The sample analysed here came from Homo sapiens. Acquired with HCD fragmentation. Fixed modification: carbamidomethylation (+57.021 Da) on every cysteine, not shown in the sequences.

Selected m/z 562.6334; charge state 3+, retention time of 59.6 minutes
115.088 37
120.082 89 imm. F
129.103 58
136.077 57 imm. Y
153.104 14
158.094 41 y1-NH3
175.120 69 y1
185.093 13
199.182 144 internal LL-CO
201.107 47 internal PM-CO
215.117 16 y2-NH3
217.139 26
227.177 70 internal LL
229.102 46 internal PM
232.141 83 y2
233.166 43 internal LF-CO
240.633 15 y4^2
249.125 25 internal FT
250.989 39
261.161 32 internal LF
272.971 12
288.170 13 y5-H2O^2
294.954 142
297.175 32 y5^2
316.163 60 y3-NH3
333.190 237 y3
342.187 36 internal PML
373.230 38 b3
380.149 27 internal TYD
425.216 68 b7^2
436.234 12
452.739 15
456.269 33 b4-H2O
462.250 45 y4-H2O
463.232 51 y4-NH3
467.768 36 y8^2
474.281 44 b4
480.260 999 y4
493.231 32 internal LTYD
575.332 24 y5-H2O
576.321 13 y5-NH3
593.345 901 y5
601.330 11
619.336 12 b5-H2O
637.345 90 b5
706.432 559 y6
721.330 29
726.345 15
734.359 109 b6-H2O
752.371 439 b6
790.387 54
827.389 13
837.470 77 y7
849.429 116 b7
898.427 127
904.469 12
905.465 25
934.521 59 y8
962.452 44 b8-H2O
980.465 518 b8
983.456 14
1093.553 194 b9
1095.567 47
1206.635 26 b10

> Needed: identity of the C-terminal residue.
That is arginine (R).

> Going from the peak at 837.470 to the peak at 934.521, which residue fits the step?
The step is 97.051; proline (P) has residue mass 97.053 and matches it.

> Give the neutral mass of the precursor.
First m/z − 1.00728, then × 3: 1684.878 Da.

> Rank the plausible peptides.
KMLTYDPMLLFTGR
Estimated confidence: very strong, 99%
Not ruled out: none

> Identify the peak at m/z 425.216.
Peak at m/z 425.216, assigned b7^2: the first 7 residues (KMLTYDP), charge 2+.